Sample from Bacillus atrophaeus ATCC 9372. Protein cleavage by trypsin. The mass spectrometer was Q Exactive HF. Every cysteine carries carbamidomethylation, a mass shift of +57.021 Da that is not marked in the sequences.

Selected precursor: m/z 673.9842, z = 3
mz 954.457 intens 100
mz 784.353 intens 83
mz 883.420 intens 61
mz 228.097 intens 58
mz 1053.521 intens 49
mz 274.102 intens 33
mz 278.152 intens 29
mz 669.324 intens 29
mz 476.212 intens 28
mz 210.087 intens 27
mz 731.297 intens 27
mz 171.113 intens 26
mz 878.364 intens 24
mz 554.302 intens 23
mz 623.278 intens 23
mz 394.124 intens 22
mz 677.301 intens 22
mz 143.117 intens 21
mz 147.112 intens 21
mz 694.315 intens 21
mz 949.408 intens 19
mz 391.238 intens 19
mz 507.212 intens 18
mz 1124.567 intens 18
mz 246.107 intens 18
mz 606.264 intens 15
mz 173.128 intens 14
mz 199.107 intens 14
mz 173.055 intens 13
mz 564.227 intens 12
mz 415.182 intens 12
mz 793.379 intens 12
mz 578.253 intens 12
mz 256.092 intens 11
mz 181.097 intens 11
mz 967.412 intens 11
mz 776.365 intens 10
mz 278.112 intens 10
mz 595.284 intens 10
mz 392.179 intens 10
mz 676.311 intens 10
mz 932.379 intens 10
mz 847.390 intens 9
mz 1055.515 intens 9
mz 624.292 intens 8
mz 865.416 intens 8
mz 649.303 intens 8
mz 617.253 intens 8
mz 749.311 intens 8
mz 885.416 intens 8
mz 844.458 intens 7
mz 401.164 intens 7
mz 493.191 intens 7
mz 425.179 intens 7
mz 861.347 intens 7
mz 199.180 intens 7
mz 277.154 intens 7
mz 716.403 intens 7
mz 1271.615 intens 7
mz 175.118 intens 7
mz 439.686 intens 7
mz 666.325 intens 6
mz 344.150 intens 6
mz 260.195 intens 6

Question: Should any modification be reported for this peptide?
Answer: Nope.

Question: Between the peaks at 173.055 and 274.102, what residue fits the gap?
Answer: The difference is 101.047, which corresponds to threonine (T), residue mass 101.048.

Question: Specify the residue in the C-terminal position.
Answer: It is lysine (K).

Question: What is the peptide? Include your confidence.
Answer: DGTPTYNFAVAVDDYLMK
Estimated confidence: 99%
Next best: none

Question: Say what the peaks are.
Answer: {"y1": 147.112, "y2": 278.152, "y3": 391.238, "y4": 554.302, "y5": 669.324, "y6": 784.353, "y7": 883.420, "y8": 954.457, "y9": 1053.521, "y10": 1124.567, "y11": 1271.615, "b2": 173.055, "b3": 274.102, "b7": 749.311, "b9": 967.412, "y7-H2O": 865.416, "b3-H2O": 256.092, "b6-H2O": 617.253, "b7-H2O": 731.297, "b8-H2O": 878.364, "b9-H2O": 949.408, "a3": 246.107, "internal-AV-CO": 143.117, "internal-AV": 171.113, "internal-TP-H2O": 181.097, "internal-TP": 199.107, "internal-YL": 277.154, "internal-YN": 278.112, "internal-DYL": 392.179, "internal-DDY": 394.124, "internal-AVDD": 401.164, "internal-YNF": 425.179, "internal-PTYN": 476.212, "internal-VDDY": 493.191, "internal-PTYNF": 623.278, "internal-PTYNFA": 694.315}

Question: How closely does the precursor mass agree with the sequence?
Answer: The error is +0.6 ppm relative to the theoretical m/z of 673.9838.

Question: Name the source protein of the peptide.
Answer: Glutamate--tRNA ligase (gltX, A0ABN3ZL38), residues 191 to 208.